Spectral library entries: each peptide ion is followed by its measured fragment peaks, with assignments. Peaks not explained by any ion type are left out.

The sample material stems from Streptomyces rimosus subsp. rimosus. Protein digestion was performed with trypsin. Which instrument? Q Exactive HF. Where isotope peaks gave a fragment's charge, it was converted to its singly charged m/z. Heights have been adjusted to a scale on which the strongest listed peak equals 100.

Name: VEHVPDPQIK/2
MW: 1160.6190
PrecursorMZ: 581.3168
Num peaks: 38
84.045 1 E-H2O immonium
84.081 3 K-NH3 immonium
86.097 11 L/I immonium
101.071 2 Q immonium
102.055 2 E immonium
110.072 33 H immonium
129.103 7 y1-H2O
130.087 4 y1-NH3
147.113 8 y1
197.129 1 internal VP
198.124 1 internal PQ-CO
201.124 7 a2
209.141 23 internal HV-CO
213.088 2 internal PD
226.119 23 internal PQ
229.119 3 b2
237.135 25 internal HV
249.099 4 internal EH-H2O
260.198 12 y2
267.109 10 internal EH
339.204 12 internal PQI
348.167 9 b3-H2O
366.178 88 b3
370.246 1 y3-H2O
371.229 1 y3-NH3
388.255 2 y3
437.253 10 a4
438.201 11 internal PDPQ
449.215 5 internal HVPD
465.247 23 b4
485.310 100 y4
551.283 9 internal PDPQI
600.336 1 y5
677.326 7 b6
697.390 54 y6
796.458 15 y7
902.436 3 b8
933.512 7 y8
Conf.: 0.99

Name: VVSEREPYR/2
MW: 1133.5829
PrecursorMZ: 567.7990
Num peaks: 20
112.088 2 R-NH3 immonium
158.093 1 y1-NH3
171.150 13 a2
175.120 11 y1
199.145 4 b2
435.236 7 y3
468.731 1 y7++
564.279 2 y4
571.322 1 b5
672.369 2 a6
700.364 3 b6
703.352 2 y5-NH3
720.381 4 y5
832.398 1 y6-NH3
919.428 14 y7-NH3
932.483 4 a8
960.480 3 b8
1018.498 3 y8-NH3
1035.527 1 y8
1134.592 100 prec
Conf.: 0.99

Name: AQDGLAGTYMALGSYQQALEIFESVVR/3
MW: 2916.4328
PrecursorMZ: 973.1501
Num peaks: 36
200.104 11 b2
215.140 8 internal LE-CO
242.150 7 internal GLA
243.134 7 internal LE
257.125 5 internal QQ
274.188 11 y2
286.139 13 internal DGL
292.130 12 internal YQ
315.131 6 b3
357.175 9 internal DGLA
373.257 8 y3
457.245 7 a5
460.290 26 y4
485.238 8 b5
556.273 9 b6
589.334 23 y5
696.331 7 b8-H2O
714.342 9 b8
736.401 74 y6
849.488 65 y7
978.528 100 y8
1008.447 7 b10
1061.480 14 b11-H2O
1079.484 12 b11
1091.613 92 y9
1162.649 81 y10
1192.573 10 b12
1273.682 18 y11-NH3
1290.709 51 y11
1318.605 6 b14-H2O
1400.761 8 y12-H2O
1401.742 12 y12-NH3
1418.760 32 y12
1581.828 9 y13
1668.860 5 y14
1725.884 25 y15
Conf.: 0.99